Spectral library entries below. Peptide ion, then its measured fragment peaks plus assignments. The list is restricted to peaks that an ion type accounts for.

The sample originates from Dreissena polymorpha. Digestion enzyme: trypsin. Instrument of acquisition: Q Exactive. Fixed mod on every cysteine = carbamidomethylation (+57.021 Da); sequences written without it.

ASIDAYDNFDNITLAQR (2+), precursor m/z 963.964
136.076[33] immonium Y;159.076[20] b2;
173.128[10] SI-CO internal;175.119[46] y1;
187.071[11] DA internal;201.123[15] SI internal;
229.118[24] ID internal;254.149[19] b3-H2O;
286.151[11] y2-NH3;300.156[9] IDA internal;
303.177[20] y2;316.152[16] SID internal;
350.134[10] DAY internal;369.177[12] b4-H2O;
374.214[51] y3;387.186[22] b4;
430.231[4] a5;440.215[13] b5-H2O;
458.227[4] b5;487.298[25] y4;
588.346[65] y5;701.432[16] y6;
815.474[52] y7;930.497[52] y8;
1077.568[39] y9;1191.614[62] y10;
1289.618[9] y11-NH3;1306.637[100] y11;
1451.679[6] y12-H2O;1452.679[14] y12-NH3;
1469.702[71] y12;1655.783[27] y14
Confidence: confident, 99%

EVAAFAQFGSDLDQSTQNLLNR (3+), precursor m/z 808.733
175.119[38] y1;191.118[13] AF-CO internal;
200.103[15] AQ internal;201.124[66] a2;
211.108[12] b2-H2O;219.114[19] AF internal;
228.134[10] NL internal;229.118[35] b2;
242.077[10] GSD-H2O internal;242.150[11] VAA internal;
244.093[12] DQ internal;260.088[9] GSD internal;
272.135[16] y2-NH3;282.145[58] b3-H2O;
289.162[65] y2;300.156[31] b3;
347.172[18] FAQ internal;353.182[43] b4-H2O;
361.188[9] AAFA internal;371.193[24] b4;
373.176[8] GSDL internal;402.247[62] y3;
407.155[17] FGSD internal;500.251[22] b5-H2O;
515.331[35] y4;518.267[15] b5;
589.305[14] b6;612.348[11] y5-NH3;
629.375[64] y5;717.358[15] b7;
740.412[17] y6-NH3;757.432[53] y6;
841.459[7] y7-NH3;846.420[9] b8-H2O;
858.480[75] y7;864.426[9] b8;
928.492[14] y8-NH3;945.513[100] y8;
1056.543[33] y9-NH3;1073.568[46] y9;
1171.581[15] y10-NH3;1188.598[50] y10;
1301.685[18] y11;1416.701[7] y12;
1560.776[16] y14;1707.834[8] y15
Confidence: confident, 99%

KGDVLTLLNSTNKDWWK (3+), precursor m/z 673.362
147.113[50] y1;159.092[79] immonium W;
169.097[6] b2-NH3;185.165[17] VL-CO internal;
186.124[7] b2;187.144[20] LT-CO internal;
213.160[8] VL internal;215.139[23] LT internal;
228.136[8] LN internal;272.124[24] GDV internal;
283.139[17] b3-H2O;284.126[9] b3-NH3;
301.150[30] b3;302.114[8] DW internal;
333.192[46] y2;358.173[8] NKD internal;
372.225[21] a4;373.167[7] WW internal;
400.220[24] b4;485.308[16] a5;
513.305[38] b5;519.274[43] y3;
589.779[6] y9++;596.341[38] b6-H2O;
597.336[23] b6-NH3;614.352[58] b6;
634.301[28] y4;646.323[8] y10++;
709.423[22] b7-H2O;727.437[100] b7;
750.406[9] b14++;762.391[18] y5;
840.524[35] b8;876.440[23] y6;
977.478[26] y7;1064.519[41] y8;
1161.538[27] y9-NH3;1178.554[61] y9;
1291.635[23] y10
Confidence: confident, 99%

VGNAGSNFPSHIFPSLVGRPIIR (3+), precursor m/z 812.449
175.119[18] y1;183.149[17] PI-CO internal;
186.088[4] NA internal;211.144[15] PI internal;
243.109[4] GNA internal;271.140[15] b3;
314.182[5] a4;322.151[4] PSH internal;
324.228[4] PII internal;342.177[4] b4;
435.235[6] PSHI internal;498.340[6] y4;
554.359[11] y10++;627.888[18] y11++;
684.430[12] y12++;722.401[5] y20+++;
730.319[4] b8-NH3;752.961[10] y13++;
796.482[11] y14++;806.774[7] prec-NH3+++;
835.998[4] y15-H2O++;836.498[8] y15-NH3++;
845.003[100] y15++;918.533[24] y16++;
975.557[17] y17++;1019.075[14] y18++;
1039.077[8] y19-NH3++;1047.586[31] y19++;
1083.111[12] y20++;1090.678[10] y10-NH3;
1107.697[7] y10;1140.120[4] y21++;
1168.626[5] y22++;1237.751[8] y11-NH3;
1254.780[7] y11
Confidence: confident, 99%

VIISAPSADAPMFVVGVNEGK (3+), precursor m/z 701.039
157.097[8] VG internal;167.082[8] PS-H2O internal;
183.113[8] IS-H2O internal;185.092[11] PS internal;
185.165[75] a2;186.124[6] y2-H2O;
201.105[15] PM-CO internal;201.123[7] IS internal;
204.134[22] y2;213.160[67] b2;
219.149[9] FV-CO internal;229.100[22] PM internal;
238.119[11] SAP-H2O internal;244.091[11] NE internal;
247.144[6] FV internal;256.129[9] SAP internal;
271.140[7] GVN internal;315.166[15] y3-H2O;
326.245[11] b3;333.177[13] y3;
371.156[48] PSAD internal;376.169[24] PMF internal;
395.269[9] b4-H2O;400.181[7] GVNE internal;
430.193[11] y4-NH3;442.193[29] PSADA internal;
447.219[41] y4;466.301[15] b5-H2O;
475.236[15] PMFV internal;484.313[10] b5;
539.247[7] PSADAP internal;546.289[20] y5;
574.304[6] PMFVV internal;603.310[100] y6;
801.448[36] y8;854.460[9] b9;
907.483[7] b10-H2O;925.502[16] b10;
948.514[39] y9;1079.552[15] y10;
1153.594[7] b12;1176.608[39] y11;
1247.650[6] y12
Confidence: confident, 99%